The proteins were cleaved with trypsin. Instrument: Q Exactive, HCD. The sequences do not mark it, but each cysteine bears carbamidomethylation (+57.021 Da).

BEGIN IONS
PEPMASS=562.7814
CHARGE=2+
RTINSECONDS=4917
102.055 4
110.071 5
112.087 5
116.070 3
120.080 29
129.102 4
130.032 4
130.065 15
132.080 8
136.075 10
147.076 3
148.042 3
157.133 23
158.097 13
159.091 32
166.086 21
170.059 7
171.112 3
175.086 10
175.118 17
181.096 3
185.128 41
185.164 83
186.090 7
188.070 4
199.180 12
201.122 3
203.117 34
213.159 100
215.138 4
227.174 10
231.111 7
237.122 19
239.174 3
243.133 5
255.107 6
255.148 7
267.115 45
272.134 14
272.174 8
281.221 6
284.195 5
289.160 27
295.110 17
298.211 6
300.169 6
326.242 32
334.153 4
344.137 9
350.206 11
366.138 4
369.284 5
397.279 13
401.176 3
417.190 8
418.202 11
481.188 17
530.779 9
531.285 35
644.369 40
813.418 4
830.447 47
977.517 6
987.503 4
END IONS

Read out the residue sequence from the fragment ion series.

Precursor m/z = 562.7814, charge = 2+, neutral mass = 1123.548 Da.

For the y series, read from the C-terminus and start from water plus a proton (19.018):
y1 175.118: +156.100 = R
y2 289.160: +114.042 = N
y3 418.202: +129.042 = E
y4 531.285: +113.083 = L/I
y5 644.369: +113.084 = L/I
y6 830.447: +186.078 = W
y7 977.517: +147.070 = F
Beyond the last y ion, up to the whole peptide (MH+): 147.04 = M(+15.99)

b ions, from the N-terminus, starting at a proton (1.007):
b2 295.110: +294.103 = tentatively F + M(+15.99), or M + Y, order unknown
b3 481.188: +186.078 = W

Calculated mass 1123.548 Da; matched peptide M(ox)FWLLENR. The ladders do not distinguish L from I.

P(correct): 99%
Fragment annotation: 102.055 = imm E, 112.087 = imm R-NH3, 120.080 = imm F, 159.091 = imm W, 175.118 = y_1, 231.111 = b_2-CH4SO, 267.115 = a_2, 272.134 = y_2-NH3, 289.160 = y_2, 295.110 = b_2, 401.176 = y_3-NH3, 417.190 = b_3-CH4SO, 418.202 = y_3, 481.188 = b_3, 530.779 = parent-CH4SO²⁺, 531.285 = y_4, 644.369 = y_5, 813.418 = y_6-NH3, 830.447 = y_6, 977.517 = y_7